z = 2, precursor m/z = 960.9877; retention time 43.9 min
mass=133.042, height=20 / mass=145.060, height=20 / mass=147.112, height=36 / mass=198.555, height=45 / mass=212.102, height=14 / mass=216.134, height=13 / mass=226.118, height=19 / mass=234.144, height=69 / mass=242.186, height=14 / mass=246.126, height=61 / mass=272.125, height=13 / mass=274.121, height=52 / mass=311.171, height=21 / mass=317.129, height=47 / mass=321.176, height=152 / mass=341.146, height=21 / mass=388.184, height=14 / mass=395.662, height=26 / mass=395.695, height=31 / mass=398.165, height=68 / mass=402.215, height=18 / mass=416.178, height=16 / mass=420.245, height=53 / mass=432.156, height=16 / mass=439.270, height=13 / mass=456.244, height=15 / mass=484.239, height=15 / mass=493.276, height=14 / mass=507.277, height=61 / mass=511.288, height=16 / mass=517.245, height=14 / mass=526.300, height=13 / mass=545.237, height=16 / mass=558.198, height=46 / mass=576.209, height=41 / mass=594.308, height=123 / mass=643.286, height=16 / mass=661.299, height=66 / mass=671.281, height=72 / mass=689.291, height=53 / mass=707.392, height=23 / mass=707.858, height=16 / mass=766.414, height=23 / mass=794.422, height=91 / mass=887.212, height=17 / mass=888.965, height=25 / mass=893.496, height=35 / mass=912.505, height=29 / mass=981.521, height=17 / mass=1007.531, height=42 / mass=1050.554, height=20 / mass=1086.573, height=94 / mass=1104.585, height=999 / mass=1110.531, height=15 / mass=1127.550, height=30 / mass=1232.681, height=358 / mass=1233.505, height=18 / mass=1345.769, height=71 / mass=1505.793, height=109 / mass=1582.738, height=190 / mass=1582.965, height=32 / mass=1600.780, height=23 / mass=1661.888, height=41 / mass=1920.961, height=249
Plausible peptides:
  GSN[Deamidated]GVC[Carbamidomethyl]IKPNVSLSSVSSK (prob. 0.98)
Error: -0.7 ppm; Share of listed intensity explained: 85%; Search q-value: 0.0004; From protein: Family C56 non-peptidase homologue (C56 family) (G4VDR4); Position in protein: 45-63; Observed mass: 1919.961 Da; Order not shown by the fragments: G1-S2, G4-V5
Annotation:
133.042 → imm(C(cam))
145.060 → b2
147.112 → y1
212.102 → internal PN
216.134 → y2-H2O
234.144 → y2
242.186 → internal IK
246.126 → internal C[Carbamidomethyl]I-CO
272.125 → internal N[Deamidated]GV
274.121 → internal C[Carbamidomethyl]I
311.171 → internal PNV
317.129 → internal GVC[Carbamidomethyl]
321.176 → y3
388.184 → a5
398.165 → b5-H2O
402.215 → internal C[Carbamidomethyl]IK
416.178 → b5
420.245 → y4
432.156 → internal N[Deamidated]GVC[Carbamidomethyl]
507.277 → y5
511.288 → internal PNVSL
558.198 → b6-H2O
576.209 → b6
594.308 → y6
661.299 → a7
671.281 → b7-H2O
689.291 → b7
707.392 → y7
707.858 → b14++
794.422 → y8
888.965 → y17++
893.496 → y9
1007.531 → y10
1086.573 → y11-H2O
1104.585 → y11
1110.531 → b11-NH3
1127.550 → b11
1232.681 → y12
1345.769 → y13
1505.793 → y14
1600.780 → b16
1661.888 → y16
1920.961 → p

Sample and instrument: Sampled organism(s): Schistosoma mansoni. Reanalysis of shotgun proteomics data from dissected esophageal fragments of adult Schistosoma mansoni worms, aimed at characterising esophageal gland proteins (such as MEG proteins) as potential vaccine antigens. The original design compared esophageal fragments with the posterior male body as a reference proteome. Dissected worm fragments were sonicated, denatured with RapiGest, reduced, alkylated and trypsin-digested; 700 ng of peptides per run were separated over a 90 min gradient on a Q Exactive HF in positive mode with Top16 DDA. Sample conditions: material: esophageal fragment of adult worm; time: adult, 45 days after mouse infection. The proteins had been digested by trypsin. MS used: Q Exactive HF.